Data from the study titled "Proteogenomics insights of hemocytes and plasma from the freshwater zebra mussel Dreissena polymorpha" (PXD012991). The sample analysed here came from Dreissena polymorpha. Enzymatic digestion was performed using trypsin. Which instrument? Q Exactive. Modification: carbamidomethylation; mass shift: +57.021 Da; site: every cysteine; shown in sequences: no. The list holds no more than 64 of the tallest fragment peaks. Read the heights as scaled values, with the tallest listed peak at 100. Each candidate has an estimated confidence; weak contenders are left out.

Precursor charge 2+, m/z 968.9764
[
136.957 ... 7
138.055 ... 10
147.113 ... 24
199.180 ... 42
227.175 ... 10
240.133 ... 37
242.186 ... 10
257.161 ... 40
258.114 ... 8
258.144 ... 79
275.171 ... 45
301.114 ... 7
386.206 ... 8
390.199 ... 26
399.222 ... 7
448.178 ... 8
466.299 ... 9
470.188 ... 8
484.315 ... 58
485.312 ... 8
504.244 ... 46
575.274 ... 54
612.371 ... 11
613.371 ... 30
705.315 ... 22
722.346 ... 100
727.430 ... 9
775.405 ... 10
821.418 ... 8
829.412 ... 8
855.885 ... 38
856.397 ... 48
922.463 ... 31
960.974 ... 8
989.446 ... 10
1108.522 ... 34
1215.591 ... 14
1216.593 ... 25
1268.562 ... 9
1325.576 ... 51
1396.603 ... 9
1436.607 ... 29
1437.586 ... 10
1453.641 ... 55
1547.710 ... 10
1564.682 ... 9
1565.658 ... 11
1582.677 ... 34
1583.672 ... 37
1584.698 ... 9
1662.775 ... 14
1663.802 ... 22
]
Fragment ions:
147.113,y1
275.171,y2
390.199,y3
504.244,y4
575.274,y5
722.346,y6
821.418,y7
922.463,y8
1108.522,y10
1268.562,y11
1325.576,y12
1396.603,y13
1453.641,y14
1582.677,y15
855.885,y16++
227.175,b2
484.315,b4
612.371,b6
829.412,b8
1215.591,b12
1662.775,b16
257.161,y2-H2O
258.144,y2-NH3
705.315,y6-NH3
1436.607,y14-NH3
1564.682,y15-H2O
1565.658,y15-NH3
466.299,b4-H2O
199.180,a2
242.186,internal LK
301.114,internal AND
386.206,internal KEGA
1583.672,y15 isotope
Putative peptide: LLKEGAGCGETVFANDQK
Conf.: confident
Runners-up: none in contention
PTMs: only the fixed ones | Molecular formula: C82H133N23O29S | Backbone bonds with an ion: 15 of 17 | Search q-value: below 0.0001 | Protein match: Profilin (DPMN_138957, A0A9D4G4V5) | Residues: 51-68 | Protein's organism: Dreissena polymorpha | Neutral mass: 1935.938 Da | Residues the ladder does not order: G9-E10